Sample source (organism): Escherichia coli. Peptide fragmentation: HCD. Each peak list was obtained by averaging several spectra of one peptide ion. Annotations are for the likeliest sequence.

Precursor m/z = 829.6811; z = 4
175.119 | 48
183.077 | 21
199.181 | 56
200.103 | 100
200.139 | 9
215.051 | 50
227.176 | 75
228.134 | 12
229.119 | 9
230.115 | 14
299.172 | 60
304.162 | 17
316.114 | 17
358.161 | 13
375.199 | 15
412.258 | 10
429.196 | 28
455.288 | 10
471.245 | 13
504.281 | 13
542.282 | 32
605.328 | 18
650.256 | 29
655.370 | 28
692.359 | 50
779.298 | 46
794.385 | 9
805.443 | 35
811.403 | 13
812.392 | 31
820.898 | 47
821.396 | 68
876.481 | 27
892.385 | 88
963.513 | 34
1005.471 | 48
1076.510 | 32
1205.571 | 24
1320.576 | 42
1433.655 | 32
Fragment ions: 175.119 = y1 +R | 304.162 = y2 +E | 504.281 = y4 +SI | 605.328 = y5 +T | 692.359 = y6 +S | 805.443 = y7 +L | 876.481 = y8 +A | 963.513 = y9 +S | 200.103 = b2 +AQ | 299.172 = b3 +V | 412.258 = b4 +I | 183.077 = b2-NH3 | 811.403 = b8-NH3
Peptide matches:
#1 AQVINTNSLSLITQN(deam)N(deam)INK(ac)NQSALSTSIER, probability 0.90
Chemical formula: C138H235N41O53 | Calculated mass: 3314.6954 Da | Backbone bonds with an ion: 11 of 29 | Order taken from the database: A1-Q2, N5-Q21, S27-I28